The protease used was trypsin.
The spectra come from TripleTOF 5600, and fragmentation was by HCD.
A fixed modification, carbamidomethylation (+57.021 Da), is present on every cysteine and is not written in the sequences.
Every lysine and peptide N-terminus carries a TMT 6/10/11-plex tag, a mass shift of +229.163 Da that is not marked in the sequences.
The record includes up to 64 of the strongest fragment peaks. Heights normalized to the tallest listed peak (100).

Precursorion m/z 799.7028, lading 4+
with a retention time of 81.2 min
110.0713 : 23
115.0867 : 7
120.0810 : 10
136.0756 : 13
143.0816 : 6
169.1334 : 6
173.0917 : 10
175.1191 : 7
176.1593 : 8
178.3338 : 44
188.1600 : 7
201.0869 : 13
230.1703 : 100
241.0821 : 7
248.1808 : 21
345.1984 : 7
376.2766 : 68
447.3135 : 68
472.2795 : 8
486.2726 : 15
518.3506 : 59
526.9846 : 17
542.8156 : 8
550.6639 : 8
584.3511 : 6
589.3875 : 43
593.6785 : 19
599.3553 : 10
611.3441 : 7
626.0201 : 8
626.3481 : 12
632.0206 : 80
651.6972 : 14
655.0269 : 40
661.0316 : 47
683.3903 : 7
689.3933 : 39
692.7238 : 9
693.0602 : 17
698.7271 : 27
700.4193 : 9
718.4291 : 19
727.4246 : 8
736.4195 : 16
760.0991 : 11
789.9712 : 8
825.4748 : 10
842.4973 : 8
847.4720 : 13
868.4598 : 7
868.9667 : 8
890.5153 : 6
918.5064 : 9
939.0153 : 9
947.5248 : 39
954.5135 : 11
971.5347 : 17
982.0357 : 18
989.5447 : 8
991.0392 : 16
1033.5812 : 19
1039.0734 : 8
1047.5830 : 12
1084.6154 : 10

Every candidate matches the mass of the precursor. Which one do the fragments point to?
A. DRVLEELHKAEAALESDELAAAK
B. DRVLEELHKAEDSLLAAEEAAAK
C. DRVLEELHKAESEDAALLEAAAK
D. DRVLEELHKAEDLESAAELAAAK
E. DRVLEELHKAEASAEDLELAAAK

Final answer: B, DRVLEELHKAEDSLLAAEEAAAK.

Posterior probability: 99%
Annotation: whole tag (230.1703), b12 3+ (632.0206), y2 (447.3135), y1 (376.2766), y3 (518.3506), b13 3+ (661.0316), y4 (589.3875), b12 2+ (947.5248), b14 3+ (698.7271), imm H (110.0713), b11 3+ (593.6785), y5 (718.4291), b13-H2O 2+ (982.0357), b6 (971.5347), b9 3+ (526.9846), b15 3+ (736.4195), b13 2+ (991.0392), b6 2+ (486.2726), int(AE) (201.0869), y6 (847.4720), b14 2+ (1047.5830), b6-NH3 (954.5135), b16 3+ (760.0991), b7 (1084.6154), int(AE-CO) (173.0917), y10-H2O 2+ (599.3553), b12-NH3 2+ (939.0153), y7 (918.5064), y5-H2O (700.4193), b5 (842.4973), b10 3+ (550.6639), b9 2+ (789.9712), y8 (989.5447), b7 2+ (542.8156), b14-NH3 2+ (1039.0734), int(AA-CO) (115.0867), b1 (345.1984), b8 2+ (611.3441), int(AA) (143.0816)